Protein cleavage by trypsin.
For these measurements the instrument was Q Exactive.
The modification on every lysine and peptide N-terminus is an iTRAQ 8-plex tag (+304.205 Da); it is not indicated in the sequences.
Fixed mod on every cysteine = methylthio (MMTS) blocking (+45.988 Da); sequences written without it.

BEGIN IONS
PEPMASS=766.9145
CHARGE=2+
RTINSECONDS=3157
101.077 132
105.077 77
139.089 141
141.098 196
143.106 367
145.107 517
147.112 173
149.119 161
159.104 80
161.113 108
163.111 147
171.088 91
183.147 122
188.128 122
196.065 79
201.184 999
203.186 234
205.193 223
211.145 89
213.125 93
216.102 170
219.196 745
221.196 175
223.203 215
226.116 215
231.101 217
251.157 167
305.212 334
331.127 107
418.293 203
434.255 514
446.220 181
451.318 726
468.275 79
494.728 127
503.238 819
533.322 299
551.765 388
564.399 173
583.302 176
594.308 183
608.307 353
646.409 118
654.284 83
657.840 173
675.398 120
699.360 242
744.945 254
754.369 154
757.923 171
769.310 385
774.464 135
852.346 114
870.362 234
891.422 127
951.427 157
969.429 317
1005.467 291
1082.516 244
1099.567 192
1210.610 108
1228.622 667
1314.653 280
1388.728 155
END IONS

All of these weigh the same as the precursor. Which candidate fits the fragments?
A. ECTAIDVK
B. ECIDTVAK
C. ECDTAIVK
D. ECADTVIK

D, which is ECADTVIK. b and y ions with a match: 4 for A, 4 for B, 5 for C and 9 for D.

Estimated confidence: 0.99
Explained peaks: cleaved tag (305.212), b1 (434.255), y1 (451.318), y2 (564.399), b3 (654.284), precursor-H2O++ (757.923), b4 (769.310), b5-H2O (852.346), b5 (870.362), b6-H2O (951.427), b6 (969.429), b7 (1082.516), y7 (1099.567)